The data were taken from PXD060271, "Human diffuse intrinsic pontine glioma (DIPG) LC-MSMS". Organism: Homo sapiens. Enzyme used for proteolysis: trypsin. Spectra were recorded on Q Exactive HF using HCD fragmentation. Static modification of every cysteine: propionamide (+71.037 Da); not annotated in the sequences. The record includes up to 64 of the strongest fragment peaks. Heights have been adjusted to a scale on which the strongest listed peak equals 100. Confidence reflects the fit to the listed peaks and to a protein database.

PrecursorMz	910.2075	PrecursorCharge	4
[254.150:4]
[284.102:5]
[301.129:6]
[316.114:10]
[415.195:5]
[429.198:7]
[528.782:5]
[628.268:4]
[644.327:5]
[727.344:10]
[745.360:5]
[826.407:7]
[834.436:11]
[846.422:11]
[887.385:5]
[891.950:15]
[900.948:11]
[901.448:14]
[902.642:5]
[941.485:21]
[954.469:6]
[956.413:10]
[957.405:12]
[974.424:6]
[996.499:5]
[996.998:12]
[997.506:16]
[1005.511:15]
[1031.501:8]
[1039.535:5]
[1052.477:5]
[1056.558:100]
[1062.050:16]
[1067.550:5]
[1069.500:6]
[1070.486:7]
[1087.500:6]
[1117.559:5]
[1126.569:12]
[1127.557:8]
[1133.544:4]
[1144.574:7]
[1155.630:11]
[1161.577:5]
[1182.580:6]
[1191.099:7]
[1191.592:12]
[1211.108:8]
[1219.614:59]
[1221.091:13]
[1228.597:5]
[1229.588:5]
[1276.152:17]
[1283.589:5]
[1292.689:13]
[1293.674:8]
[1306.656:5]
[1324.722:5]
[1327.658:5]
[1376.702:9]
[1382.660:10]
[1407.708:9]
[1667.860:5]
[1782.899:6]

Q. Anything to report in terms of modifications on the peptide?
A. No, nothing to report.

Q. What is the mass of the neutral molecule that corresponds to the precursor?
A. 3636.801 Da, i.e. (m/z − 1.00728) × 4.

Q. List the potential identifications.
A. LDWNTDAASLIGEELQVDFLDHVPLTTHNFAR (99%)

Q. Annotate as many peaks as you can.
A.
mz,ion
301.129,int. WN
316.114,int. GEE
415.195,b3
429.198,int. IGEE
528.782,y9++
644.327,y5
745.360,y6
834.436,y14++
846.422,y7
887.385,b8
891.950,y15++
941.485,y16++
956.413,b9-H2O
957.405,b9-NH3
974.424,b9
996.499,y17-H2O++
996.998,y17-NH3++
997.506,y17-NH3++ isotope
1005.511,y17++
1039.535,y9-NH3
1056.558,y9
1062.050,y18++
1069.500,b10-H2O
1070.486,b10-NH3
1087.500,b10
1117.559,y19-H2O++
1126.569,y19++
1155.630,y10
1182.580,b11-H2O
1191.099,y20++
1191.592,y20++ isotope
1211.108,y21-NH3++
1219.614,y21++
1276.152,y22++
1292.689,y11
1407.708,y12
1667.860,y14
1782.899,y15

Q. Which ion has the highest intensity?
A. The peak at m/z 1056.558 comes from y9, that is, the last 9 residues (PLTTHNFAR), charge 1+.

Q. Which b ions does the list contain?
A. b3, b8, b9 and b10.